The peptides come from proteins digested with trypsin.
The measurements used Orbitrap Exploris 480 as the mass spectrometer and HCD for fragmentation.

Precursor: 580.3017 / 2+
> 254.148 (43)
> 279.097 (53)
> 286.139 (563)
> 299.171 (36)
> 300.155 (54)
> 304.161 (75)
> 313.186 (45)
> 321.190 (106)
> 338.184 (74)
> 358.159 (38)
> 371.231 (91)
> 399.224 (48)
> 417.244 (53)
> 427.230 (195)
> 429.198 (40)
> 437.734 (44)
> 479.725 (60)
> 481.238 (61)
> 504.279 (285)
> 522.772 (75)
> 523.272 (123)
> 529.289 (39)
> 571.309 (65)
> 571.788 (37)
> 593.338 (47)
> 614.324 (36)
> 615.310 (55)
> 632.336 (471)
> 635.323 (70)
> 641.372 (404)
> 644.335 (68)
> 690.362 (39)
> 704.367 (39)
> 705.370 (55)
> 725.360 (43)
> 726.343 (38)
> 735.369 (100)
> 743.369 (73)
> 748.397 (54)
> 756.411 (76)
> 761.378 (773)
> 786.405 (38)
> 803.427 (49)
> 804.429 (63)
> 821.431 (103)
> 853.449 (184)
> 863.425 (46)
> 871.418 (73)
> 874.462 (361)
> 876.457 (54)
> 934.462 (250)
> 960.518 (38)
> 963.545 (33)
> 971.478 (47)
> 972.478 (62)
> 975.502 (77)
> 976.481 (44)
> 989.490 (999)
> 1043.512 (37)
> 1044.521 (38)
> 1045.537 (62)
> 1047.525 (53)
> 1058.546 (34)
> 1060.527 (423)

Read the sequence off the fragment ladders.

From precursor m/z 580.3017 and charge 2+, the neutral mass comes to 1158.589 Da.

Reading from the C-terminal end, the y series starts at water plus a proton (19.018):
y2 304.161: +285.143 = a gap consistent with E + R, or V + W
y3 417.244: +113.083 = L/I
y4 504.279: +87.035 = S
y5 632.336: +128.057 = Q
y6 761.378: +129.042 = E
y7 874.462: +113.084 = L/I
y8 989.490: +115.028 = D
y9 1060.527: +71.037 = A
The whole peptide (MH+) lies 99.07 above the last y ion, matching V

Start at 1.007 (a proton) and follow the b series from the N-terminus:
b? 286.139: +285.132 = a gap consistent with E + R, or V + W
b? 399.224: +113.085 = L/I

Sequence with mass gaps: VADLEQSL{285.143}. Leu and Ile weigh the same, so both are written L.

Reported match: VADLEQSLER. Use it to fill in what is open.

The gap of 285.143 is ER, calculated 285.144.
The peptide's calculated mass is 1158.588 Da.

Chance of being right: 99%
Ion assignments:
y8	989.490
y6	761.378
b3	286.139
y5	632.336
y9	1060.527
y7	874.462
y4	504.279
a4	371.231
y2	304.161
y5-17	615.310
internal ADL	300.155
y3	417.244
b4	399.224
y8-18	971.478
y7^2+	437.734
internal ADLE	429.198
internal DLE	358.159
parent-17^2+	571.788
y5-18	614.324